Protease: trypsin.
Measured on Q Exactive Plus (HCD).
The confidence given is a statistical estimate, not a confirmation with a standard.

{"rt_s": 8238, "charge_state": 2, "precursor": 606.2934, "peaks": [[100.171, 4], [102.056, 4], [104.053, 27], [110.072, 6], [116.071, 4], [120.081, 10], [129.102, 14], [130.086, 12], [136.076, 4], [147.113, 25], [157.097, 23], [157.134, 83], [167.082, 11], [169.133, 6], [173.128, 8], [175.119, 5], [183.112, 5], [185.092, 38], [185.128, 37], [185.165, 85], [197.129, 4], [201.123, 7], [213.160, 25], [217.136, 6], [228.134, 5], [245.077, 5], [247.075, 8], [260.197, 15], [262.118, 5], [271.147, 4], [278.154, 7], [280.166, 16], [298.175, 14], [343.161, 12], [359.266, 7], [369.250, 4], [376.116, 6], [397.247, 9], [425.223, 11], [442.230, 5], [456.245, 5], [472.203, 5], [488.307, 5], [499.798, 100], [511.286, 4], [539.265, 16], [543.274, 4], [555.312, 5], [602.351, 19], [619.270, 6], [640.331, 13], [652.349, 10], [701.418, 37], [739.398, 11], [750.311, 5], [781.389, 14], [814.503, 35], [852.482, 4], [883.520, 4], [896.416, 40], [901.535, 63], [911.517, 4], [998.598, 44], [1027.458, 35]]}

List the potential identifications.
1) ALMDEINFMK	secure

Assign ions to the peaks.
[(102.056, "imm E"), (104.053, "imm M"), (120.081, "imm F"), (129.102, "y1-H2O"), (130.086, "y1-NH3"), (147.113, "y1"), (157.134, "a2"), (185.128, "b2"), (278.154, "y2"), (376.116, "MDE internal"), (425.223, "y3"), (472.203, "DEIN internal"), (539.265, "y4"), (652.349, "y5"), (781.389, "y6"), (896.416, "y7"), (1027.458, "y8")]